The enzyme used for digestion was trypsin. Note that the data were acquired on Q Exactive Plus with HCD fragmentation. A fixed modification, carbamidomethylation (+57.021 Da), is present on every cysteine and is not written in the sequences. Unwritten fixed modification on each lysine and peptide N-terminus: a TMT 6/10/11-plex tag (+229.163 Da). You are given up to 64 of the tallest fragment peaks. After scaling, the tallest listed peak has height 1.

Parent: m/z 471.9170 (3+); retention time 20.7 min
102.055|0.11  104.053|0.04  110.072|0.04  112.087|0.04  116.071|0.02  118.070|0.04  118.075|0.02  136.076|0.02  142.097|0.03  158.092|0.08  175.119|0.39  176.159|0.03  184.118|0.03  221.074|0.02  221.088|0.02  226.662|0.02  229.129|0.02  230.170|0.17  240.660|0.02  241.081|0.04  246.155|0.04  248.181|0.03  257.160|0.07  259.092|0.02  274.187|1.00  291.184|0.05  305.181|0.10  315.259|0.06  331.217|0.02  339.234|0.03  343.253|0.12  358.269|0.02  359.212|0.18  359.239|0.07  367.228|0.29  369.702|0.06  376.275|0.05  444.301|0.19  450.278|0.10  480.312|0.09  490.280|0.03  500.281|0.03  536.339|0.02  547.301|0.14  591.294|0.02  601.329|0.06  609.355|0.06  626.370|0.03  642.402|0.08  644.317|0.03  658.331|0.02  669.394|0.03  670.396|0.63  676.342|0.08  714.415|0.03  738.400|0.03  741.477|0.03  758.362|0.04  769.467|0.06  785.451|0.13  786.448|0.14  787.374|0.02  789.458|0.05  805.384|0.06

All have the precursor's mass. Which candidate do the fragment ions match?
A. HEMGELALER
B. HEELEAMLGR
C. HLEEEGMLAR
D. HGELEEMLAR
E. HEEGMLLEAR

The peptide is HLEEEGMLAR (C).

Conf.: secure, 99%
What each peak is:
102.055: imm(E)
104.053: imm(M)
110.072: imm(H)
112.087: imm(R-NH3)
158.092: y1-NH3
175.119: y1
184.118: b1²⁺
229.129: y2-NH3
230.170: tag ion
240.660: b2²⁺
246.155: y2
305.181: b3²⁺
339.234: a1
359.239: y3
367.228: b1
369.702: b4²⁺
480.312: b2
490.280: y4
547.301: y5
609.355: b3
658.331: y6-H2O
676.342: y6
738.400: b4
787.374: y7-H2O
805.384: y7